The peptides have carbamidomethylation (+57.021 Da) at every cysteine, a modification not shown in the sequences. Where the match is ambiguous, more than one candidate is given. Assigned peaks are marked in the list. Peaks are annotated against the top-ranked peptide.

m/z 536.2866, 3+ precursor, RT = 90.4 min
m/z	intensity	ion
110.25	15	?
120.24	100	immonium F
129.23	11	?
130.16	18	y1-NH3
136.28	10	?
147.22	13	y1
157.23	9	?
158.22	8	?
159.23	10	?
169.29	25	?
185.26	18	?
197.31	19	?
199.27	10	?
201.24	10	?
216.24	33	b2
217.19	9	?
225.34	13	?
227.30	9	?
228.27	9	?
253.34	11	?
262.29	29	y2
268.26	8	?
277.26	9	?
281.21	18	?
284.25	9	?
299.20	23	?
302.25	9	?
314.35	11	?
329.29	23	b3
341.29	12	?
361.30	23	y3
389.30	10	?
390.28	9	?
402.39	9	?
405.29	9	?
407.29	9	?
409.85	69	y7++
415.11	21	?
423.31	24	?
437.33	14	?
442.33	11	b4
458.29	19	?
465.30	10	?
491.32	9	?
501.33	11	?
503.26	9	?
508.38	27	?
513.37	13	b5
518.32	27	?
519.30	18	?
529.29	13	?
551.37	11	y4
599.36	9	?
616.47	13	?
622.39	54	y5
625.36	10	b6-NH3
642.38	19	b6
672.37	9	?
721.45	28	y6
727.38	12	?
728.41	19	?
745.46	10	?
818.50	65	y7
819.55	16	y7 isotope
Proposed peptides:
#1 TNILAEFPVAW(+3.99)VDK - 90%
Modified residues: oxidation to kynurenine on W11 | Calculated monoisotopic mass: 1605.8403 Da | Error: -1.4 ppm | Explained intensity: 46% | Bond coverage: 12 of 13 | Residues whose order the peaks leave open: T1-N2

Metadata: Sample details: organism: Salmonella enterica serovar Typhimurium; material: cells; medium: M9CA medium with glucose. The peptides result from digestion with trypsin. Instrument = Orbitrap Fusion Lumos. Expect fragment mass errors of up to 0.5 m/z.